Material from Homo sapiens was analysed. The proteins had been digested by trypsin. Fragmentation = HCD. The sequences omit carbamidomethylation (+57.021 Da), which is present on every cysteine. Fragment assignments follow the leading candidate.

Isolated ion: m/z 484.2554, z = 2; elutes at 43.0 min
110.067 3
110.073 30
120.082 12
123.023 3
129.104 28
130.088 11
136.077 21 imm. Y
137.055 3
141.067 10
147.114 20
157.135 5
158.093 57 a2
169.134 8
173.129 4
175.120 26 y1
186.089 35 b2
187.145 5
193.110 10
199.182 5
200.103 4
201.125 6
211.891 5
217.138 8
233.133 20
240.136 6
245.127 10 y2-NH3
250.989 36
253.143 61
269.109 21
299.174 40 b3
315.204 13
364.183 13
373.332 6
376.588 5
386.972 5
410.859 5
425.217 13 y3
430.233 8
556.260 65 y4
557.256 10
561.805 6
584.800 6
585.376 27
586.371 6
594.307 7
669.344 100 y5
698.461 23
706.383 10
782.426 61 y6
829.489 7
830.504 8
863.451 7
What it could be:
1. NALIMYSR, confident
Modified residues: none
Theoretical neutral mass: 966.4957 Da
Mass error: +0.6 ppm
Protein match: DNA helicase B (HELB, Q8NG08)
Location: 293-300
Observed mass: 966.496 Da